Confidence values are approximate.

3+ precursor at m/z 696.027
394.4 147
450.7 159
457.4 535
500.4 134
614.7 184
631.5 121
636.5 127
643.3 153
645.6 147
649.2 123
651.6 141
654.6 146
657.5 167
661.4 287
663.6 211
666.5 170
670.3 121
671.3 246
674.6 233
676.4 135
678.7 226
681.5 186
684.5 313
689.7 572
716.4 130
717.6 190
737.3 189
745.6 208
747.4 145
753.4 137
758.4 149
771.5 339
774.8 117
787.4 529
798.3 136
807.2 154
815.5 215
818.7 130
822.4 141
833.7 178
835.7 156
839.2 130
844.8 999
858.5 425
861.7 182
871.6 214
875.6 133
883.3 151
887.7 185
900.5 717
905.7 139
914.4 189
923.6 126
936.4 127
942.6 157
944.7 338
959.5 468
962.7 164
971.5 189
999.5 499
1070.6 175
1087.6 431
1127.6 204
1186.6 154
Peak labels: b8++ 394.4; b9++ 450.7; y4+ 457.4; b10++ 500.4; y6+ 684.5; b7+ 716.4; y7-H2O+ 753.4; y7+ 771.5; b8+ 787.4; b16++ 815.5; y8+ 858.5; b9+ 900.5; y9+ 959.5; b10+ 999.5; y10-NH3+ 1070.6; y10+ 1087.6; b11+ 1127.6; y11+ 1186.6
Putative IDs:
1. SSRAEGQALVQTSSNIPANR, very high, 99%
PTMs: none; Cleavages seen: 9 of 19; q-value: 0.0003; Protein's organism: Pogona vitticeps; Order not fixed by the main ion series: S1-Q7, N15-I16, P17-R20

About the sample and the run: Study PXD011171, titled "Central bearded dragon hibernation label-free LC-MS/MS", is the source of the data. The biological material was derived from Pogona vitticeps. The study profiles transcriptome and proteome changes across the hibernation season in a reptile, the central bearded dragon. Brain, heart and skeletal muscle were taken from three male animals per time point; proteomics compared late hibernation with 2 months post-arousal using label-free quantification. Proteolysis: trypsin. What were the spectra measured on? Orbitrap Fusion Lumos. Low-resolution MS/MS; allow 0.5 m/z on fragment masses.